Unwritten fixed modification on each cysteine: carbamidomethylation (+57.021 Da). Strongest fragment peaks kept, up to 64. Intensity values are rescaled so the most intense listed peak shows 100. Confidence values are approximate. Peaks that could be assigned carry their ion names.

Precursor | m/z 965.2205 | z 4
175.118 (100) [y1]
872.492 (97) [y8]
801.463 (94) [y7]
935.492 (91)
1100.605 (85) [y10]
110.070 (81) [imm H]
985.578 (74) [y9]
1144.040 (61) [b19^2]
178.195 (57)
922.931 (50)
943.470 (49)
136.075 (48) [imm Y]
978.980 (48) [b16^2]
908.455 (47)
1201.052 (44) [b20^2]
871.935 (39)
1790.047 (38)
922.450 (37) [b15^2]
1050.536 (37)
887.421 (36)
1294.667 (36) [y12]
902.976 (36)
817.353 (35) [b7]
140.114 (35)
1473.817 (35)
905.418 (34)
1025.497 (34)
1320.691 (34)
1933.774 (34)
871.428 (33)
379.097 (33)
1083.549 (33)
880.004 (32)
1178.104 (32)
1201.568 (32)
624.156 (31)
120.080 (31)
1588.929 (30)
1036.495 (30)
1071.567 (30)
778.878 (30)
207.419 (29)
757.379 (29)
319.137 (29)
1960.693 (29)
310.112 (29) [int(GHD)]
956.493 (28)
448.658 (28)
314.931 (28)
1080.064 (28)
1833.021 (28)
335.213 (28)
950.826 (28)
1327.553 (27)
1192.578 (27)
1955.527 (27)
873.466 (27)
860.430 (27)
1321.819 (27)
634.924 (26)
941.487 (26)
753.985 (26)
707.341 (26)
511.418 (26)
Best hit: DADETK[Dimethyl]EWIEEK[Dimethyl]NQALNTDNYGHDLASVQALQR
Est. probability: 35%

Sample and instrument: The sample was obtained from Mus musculus. Sample conditions: strain: C57BL/6; material: primary cortical neurons (embryonic, 7 days in vitro); medium: neurobasal medium with B27; extract: N-terminal peptide enrichment (TAILS); fraction: fraction 2. Digestion was done with trypsin. These are HCD spectra acquired on LTQ Orbitrap.